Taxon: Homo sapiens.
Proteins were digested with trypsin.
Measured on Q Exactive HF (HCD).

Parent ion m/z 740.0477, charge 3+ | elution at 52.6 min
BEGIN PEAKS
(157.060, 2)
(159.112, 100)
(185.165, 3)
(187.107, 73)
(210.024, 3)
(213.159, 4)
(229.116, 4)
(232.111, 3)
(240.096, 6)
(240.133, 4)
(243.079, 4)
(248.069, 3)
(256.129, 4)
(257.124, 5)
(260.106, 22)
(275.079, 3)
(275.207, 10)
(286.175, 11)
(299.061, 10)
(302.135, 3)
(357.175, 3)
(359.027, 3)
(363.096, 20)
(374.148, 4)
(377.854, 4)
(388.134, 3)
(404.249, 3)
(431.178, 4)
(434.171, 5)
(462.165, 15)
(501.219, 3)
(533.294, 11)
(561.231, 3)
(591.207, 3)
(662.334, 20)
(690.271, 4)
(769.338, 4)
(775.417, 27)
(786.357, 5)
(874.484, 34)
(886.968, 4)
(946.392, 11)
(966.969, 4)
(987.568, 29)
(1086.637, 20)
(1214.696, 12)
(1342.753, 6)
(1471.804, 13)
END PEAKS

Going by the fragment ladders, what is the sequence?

The precursor ion (m/z 740.0477, charge 3+) has a neutral mass of 2217.121 Da.

We read the y series from the C-terminus, starting from water plus a proton (19.018):
y2 275.207: +256.189 = maybe K + K
y3 404.249: +129.042 = E
y4 533.294: +129.045 = E
y5 662.334: +129.040 = E
y6 775.417: +113.083 = L/I
y7 874.484: +99.067 = V
y8 987.568: +113.084 = L/I
y9 1086.637: +99.069 = V
y10 1214.696: +128.059 = Q
y11 1342.753: +128.057 = Q
y12 1471.804: +129.051 = E
Delta mass, final y ion to intact peptide (MH+): 746.32 = an unresolved gap

From a start of one proton (1.007), the b ions read from the N-terminal end:
b2 187.107: +186.100 = possibly S + V
b3 286.175: +99.068 = V

Between the cleavages of b 286.175 and y 1471.804, by the precursor mass: 461.16 = an unresolved gap

Result: <gap 186.100>V<gap 461.16>EQQVLVLEEE<gap 256.189>, incomplete where a mass is shown. Leu and Ile weigh the same, so both are written L.

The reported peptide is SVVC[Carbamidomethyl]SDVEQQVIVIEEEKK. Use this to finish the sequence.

SV accounts for the 186.100 gap (calc. 186.100).
C[Carbamidomethyl]SDV accounts for the 461.16 gap (calc. 461.158).
KK accounts for the 256.189 gap (calc. 256.190).
Peptide mass: 2217.120 Da (calculated).

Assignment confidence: 0.99
Peak identities: 159.112 is a2; 187.107 is b2; 874.484 is y7; 987.568 is y8; 775.417 is y6; 260.106 is int. VC[Carbamidomethyl]; 363.096 is int. C[Carbamidomethyl]SD; 662.334 is y5; 1086.637 is y9; 462.165 is int. VC[Carbamidomethyl]SD; 1471.804 is y12; 1214.696 is y10; 533.294 is y4; 286.175 is b3; 275.207 is y2; 1342.753 is y11; 257.124 is int. QQ; 886.968 is y15^2+; 213.159 is int. VI; 229.116 is int. VE; 431.178 is int. SDVE; 232.111 is int. VC[Carbamidomethyl]-CO; 302.135 is int. SDV; 388.134 is int. EEE; 501.219 is int. IEEE; 185.165 is int. VI-CO; 404.249 is y3; 357.175 is int. VEQ; 248.069 is int. C[Carbamidomethyl]S